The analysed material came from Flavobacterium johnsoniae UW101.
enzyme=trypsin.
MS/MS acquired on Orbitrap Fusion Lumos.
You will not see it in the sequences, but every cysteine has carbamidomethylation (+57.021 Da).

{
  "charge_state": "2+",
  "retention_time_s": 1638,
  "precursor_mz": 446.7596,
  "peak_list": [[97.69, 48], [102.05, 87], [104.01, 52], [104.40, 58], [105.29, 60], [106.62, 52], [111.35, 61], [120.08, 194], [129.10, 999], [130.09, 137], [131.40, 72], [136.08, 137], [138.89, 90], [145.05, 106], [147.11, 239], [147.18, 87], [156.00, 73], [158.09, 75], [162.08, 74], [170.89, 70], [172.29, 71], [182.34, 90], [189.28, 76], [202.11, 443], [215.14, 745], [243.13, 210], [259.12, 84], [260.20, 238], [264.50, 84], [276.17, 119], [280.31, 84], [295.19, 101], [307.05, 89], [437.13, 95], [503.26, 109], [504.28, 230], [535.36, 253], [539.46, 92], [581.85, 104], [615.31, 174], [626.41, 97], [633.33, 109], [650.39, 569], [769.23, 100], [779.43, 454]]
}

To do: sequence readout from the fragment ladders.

Converting the precursor at m/z 446.7596 (2+) to neutral mass gives 891.505 Da.

Beginning at water plus a proton (19.018), read the y ions from the C-terminus:
y1 147.11: +128.09 = K
y2 260.20: +113.09 = L/I
y4 535.36: +275.16 = a gap (could be F + K, in either order)
y5 650.39: +115.03 = D
y6 779.43: +129.04 = E
Subtract the last y ion from the whole peptide (MH+): 113.08 = L/I

b-ion ladder, read starting at the N-terminus, from a single proton (1.007):
b2 243.13: +242.12 = a gap (could be E + L/I, or K + N, in either order)
b 633.33: +390.20 = an unassigned stretch
Subtracting water and the last b ion from MH+: 241.17 = a gap (could be K + L/I, in either order)

What the steps support is LED(275.16 Da)LK; they leave the rest open. Read L as L or I.

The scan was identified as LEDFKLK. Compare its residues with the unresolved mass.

FK weighs 275.163, for the gap of 275.16.
The whole peptide comes to 891.507 Da, against 891.505 measured.

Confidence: highly likely
Annotated peaks: 147.11 (y1); 260.20 (y2); 535.36 (y4); 650.39 (y5); 779.43 (y6); 243.13 (b2); 633.33 (b5); 129.10 (y1-H2O); 130.09 (y1-NH3); 615.31 (b5-H2O); 215.14 (a2); 276.17 (int. FK); 504.28 (int. DFKL); 102.05 (imm E); 120.08 (imm F)